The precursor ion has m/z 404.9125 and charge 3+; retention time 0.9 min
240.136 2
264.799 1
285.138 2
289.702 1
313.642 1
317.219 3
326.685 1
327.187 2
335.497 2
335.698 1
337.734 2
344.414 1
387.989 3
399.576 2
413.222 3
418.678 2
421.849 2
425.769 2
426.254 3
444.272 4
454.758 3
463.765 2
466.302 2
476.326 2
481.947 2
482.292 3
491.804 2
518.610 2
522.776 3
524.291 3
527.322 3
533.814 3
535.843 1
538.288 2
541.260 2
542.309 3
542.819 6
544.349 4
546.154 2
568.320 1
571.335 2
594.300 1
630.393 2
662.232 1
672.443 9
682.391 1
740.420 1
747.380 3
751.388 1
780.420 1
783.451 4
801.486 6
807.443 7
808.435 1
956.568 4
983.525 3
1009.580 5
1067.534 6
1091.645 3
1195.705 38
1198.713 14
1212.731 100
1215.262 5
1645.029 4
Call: KQFHKNIIGK [90%]
Error: +1.5 ppm | Bonds covered: 6 of 9 | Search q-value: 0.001 | Neutral mass: 1211.716 Da | Order not fixed by the main ion series: F3-H4, N6-I7, I8-G9
Fragment ions: [(240.136, "b2-NH3"), (317.219, "y3"), (326.685, "b5-NH3++"), (527.322, "y5-NH3"), (533.814, "b9++"), (542.819, "y9++"), (544.349, "y5"), (672.443, "y6"), (956.568, "y8"), (1212.731, "precursor")]

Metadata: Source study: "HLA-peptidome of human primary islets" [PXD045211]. Derived from Homo sapiens. The sample: material: pancreatic islets; clinical group: non-diabetic donor; treatment: none (untreated); extract: HLA class I-bound peptides (W6/32 immunoprecipitation). Was there a digestion step? No, the peptides were measured without protease treatment. The experiment used timsTOF SCP as its mass spectrometer.